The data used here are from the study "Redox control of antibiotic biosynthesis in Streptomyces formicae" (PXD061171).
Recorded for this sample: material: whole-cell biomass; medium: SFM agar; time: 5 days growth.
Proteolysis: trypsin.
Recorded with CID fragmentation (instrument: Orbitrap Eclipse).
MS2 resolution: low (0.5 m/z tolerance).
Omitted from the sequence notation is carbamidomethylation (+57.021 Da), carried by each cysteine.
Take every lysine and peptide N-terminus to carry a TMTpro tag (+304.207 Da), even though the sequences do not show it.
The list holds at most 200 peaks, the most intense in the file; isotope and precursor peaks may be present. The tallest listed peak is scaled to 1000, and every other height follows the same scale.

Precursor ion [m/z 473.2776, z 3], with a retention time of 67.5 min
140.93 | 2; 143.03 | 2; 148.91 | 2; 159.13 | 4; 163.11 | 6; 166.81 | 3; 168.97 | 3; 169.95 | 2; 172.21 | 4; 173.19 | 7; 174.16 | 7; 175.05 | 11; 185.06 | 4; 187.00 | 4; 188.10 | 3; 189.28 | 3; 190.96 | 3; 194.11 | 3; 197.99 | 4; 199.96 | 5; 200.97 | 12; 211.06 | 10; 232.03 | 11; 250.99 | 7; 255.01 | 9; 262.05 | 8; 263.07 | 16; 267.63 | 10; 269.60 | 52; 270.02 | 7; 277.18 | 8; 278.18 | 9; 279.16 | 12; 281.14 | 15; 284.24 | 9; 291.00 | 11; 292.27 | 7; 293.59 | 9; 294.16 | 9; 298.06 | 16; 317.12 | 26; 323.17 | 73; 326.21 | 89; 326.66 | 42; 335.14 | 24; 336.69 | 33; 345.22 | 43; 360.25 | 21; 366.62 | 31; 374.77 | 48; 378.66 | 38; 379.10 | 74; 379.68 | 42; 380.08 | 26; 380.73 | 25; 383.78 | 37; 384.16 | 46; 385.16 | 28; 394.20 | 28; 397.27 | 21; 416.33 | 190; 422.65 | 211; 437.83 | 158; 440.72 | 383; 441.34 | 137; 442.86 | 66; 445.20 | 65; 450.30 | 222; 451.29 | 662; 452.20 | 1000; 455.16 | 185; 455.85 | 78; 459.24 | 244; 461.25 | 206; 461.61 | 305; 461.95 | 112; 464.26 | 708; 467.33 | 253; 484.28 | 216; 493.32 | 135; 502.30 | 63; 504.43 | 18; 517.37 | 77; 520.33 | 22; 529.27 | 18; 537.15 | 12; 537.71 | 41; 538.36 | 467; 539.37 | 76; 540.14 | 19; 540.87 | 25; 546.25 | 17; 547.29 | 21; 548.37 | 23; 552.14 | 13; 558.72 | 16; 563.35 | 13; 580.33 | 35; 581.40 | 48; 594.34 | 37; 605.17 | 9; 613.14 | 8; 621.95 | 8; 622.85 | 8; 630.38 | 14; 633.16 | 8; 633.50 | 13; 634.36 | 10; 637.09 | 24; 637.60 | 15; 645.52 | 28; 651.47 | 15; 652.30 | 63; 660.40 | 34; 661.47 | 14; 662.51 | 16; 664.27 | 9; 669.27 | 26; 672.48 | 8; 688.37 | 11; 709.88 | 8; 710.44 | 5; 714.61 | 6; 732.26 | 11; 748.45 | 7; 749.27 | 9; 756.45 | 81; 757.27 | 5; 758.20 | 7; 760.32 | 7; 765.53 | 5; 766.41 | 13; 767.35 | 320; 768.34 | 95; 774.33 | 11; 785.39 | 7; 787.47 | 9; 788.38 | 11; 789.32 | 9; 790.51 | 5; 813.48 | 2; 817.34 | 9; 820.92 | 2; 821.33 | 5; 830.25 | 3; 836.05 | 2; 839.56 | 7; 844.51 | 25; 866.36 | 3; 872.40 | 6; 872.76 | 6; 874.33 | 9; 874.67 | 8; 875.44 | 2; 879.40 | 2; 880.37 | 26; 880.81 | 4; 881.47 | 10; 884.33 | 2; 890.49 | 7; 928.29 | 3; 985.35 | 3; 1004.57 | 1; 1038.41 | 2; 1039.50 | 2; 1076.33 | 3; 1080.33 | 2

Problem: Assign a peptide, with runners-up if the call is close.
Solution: EFADLSK
Conf.: 0.99
Alternative assignments: n/a

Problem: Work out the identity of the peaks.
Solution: y3(2+) = 326.21; y4(2+) = 383.78; b5(2+) = 440.72; y1 = 451.29; prec-H2O(3+) = 467.33; y2-H2O = 520.33; y2 = 538.36; y2+i = 539.37; b2 = 581.40; b3 = 652.30; b4 = 767.35; b4+i = 768.34; b5 = 880.37

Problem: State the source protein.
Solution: Putative sugar transporter sugar binding protein (KY5_5359, A0A291QFS3), residues 238 to 244.

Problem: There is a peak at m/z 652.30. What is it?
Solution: The peak at m/z 652.30 comes from b3, that is, the first 3 residues (EFA), charge 1+.

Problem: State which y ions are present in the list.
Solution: y1, y2, y3 and y4.

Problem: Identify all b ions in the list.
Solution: b2, b3, b4 and b5.